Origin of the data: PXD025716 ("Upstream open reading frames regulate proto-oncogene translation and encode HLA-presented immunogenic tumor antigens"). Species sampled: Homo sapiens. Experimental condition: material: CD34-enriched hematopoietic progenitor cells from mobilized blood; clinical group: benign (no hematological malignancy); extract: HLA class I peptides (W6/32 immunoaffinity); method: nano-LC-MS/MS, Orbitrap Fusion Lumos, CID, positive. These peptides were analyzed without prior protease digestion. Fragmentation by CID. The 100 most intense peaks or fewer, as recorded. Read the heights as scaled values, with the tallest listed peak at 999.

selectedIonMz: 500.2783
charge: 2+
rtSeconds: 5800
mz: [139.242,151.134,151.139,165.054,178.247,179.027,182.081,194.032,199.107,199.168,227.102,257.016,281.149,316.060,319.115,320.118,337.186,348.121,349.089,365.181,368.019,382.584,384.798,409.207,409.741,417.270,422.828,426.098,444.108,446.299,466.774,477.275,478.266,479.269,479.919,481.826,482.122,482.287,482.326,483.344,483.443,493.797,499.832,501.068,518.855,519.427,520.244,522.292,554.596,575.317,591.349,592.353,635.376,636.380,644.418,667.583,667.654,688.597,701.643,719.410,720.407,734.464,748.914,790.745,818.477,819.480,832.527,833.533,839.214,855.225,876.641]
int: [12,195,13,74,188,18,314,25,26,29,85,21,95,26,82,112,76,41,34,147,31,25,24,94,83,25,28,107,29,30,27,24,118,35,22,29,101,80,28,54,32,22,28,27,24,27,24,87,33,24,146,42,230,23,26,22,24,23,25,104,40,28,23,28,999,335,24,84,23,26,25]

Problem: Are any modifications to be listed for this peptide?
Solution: Yes. Modification entry: cyclisation to pyroglutamate on the N-terminus.

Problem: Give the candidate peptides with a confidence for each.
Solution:
- [Gln->pyro-Glu]-QPGVLIQVY 0.99

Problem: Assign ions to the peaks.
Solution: 182.081: y1, 281.149: y2, 337.186: a4, 365.181: b4, 409.207: y3, 478.266: b5, 479.269: b5 M+1, 522.292: y4, 591.349: b6, 592.353: b6 M+1, 635.376: y5, 636.380: y5 M+1, 719.410: b7, 720.407: b7 M+1, 818.477: b8, 819.480: b8 M+1

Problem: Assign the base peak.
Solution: Ion: b8. m/z: 818.477. Corresponds to the first 8 residues (QPGVLIQV), charge 1+.

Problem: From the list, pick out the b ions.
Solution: b4, b5, b6, b7 and b8.

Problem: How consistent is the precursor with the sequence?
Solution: The mass error is -1.6 ppm, as the calculated m/z is 500.2791.